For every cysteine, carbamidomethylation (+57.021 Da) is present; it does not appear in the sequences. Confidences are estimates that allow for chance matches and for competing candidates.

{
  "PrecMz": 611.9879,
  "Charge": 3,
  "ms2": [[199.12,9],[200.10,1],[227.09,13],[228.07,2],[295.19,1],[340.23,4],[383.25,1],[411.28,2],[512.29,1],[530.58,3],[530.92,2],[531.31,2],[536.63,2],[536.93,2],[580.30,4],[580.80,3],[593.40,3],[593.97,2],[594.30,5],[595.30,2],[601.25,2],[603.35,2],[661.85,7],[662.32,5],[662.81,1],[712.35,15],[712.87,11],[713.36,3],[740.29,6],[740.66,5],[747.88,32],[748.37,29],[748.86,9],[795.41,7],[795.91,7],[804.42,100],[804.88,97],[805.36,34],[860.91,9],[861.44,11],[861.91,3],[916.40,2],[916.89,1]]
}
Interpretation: ILLATYFESVADHAQR
Probability correct: 90%
Other candidates: none
Modified residues: none; Formula: C83H128N22O25; Theoretical neutral mass: 1832.9421 Da; Mass error: -0.1 ppm; Share of listed intensity explained: 44%; Cleavages seen: 6 of 15; Species: Acidithiobacillus caldus; Measured neutral mass: 1832.942 Da; Order taken from the database: F7-R16
Explained peaks:
- 199.12: a_2
- 227.09: b_2
- 340.23: b_3
- 536.63: y_14+++
- 580.30: y_10++
- 661.85: y_11++
- 712.35: y_12++
- 747.88: y_13++
- 795.41: y_14-H2O++
- 804.42: y_14++
- 860.91: y_15++

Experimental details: The sample derives from Acidithiobacillus caldus. The sample: material: planktonic cells. Protease used: trypsin. Which instrument? LTQ Orbitrap Elite. Fragment masses are of low resolution, good to about 0.5 m/z.